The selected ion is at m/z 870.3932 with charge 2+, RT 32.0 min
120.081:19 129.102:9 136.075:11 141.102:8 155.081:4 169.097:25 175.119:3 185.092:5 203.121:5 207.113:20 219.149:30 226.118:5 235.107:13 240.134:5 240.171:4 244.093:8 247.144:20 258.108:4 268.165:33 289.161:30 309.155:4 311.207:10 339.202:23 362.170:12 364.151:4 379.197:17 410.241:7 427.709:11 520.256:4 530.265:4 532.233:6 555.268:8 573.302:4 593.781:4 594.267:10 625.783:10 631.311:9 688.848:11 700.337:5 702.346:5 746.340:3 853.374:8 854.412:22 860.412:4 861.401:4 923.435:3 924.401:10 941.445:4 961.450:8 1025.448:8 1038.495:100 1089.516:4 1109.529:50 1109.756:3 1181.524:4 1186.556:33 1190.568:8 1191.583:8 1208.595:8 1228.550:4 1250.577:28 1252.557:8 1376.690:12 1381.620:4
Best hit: FVDQPGATAC[Carbamidomethyl]VGGM[Oxidation]TGR
Conf.: 0.99
Mods: carbamidomethylation on C10 and oxidation on M14
Calculated mass: 1738.7767 Da
Mass error: -2.8 ppm
Cleavages seen: 7 of 16
From protein: RRM domain-containing protein (PANT1444_LOCUS18097, A0A7S0HYH2)
Location: 369-385
Organism: Phaeocystis antarctica
Measured neutral mass: 1738.772 Da
Residues the ladder does not order: F1-V2, P5-A7, A9-V11, G12-G16
Annotated peaks:
| m/z | ion |
|---|---|
| 1186.556 | y13-CH4SO |
| 219.149 | a2 |
| 247.144 | b2 |
| 120.081 | immonium F |
| 362.170 | b3 |
| 594.267 | y6 |
| 625.783 | y13(2+) |
| 924.401 | y9 |
| 961.450 | y10-CH4SO |
| 1025.448 | y10 |
| 226.118 | internal-PGA |
| 530.265 | y6-CH4SO |
| 593.781 | y13-CH4SO(2+) |
| 175.119 | y1 |

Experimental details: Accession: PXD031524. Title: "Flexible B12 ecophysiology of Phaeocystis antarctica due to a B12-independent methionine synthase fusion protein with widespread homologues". The analysed material came from Phaeocystis antarctica. The study examines how the Antarctic haptophyte Phaeocystis antarctica responds to a matrix of iron and vitamin B12 conditions, testing whether it requires B12. Cultures were analysed by label-free shotgun proteomics with proteogenomics, which detected a B12-independent methionine synthase fusion protein (MetE-fusion). Digestion of the proteins employed trypsin. The spectra were recorded on Q Exactive.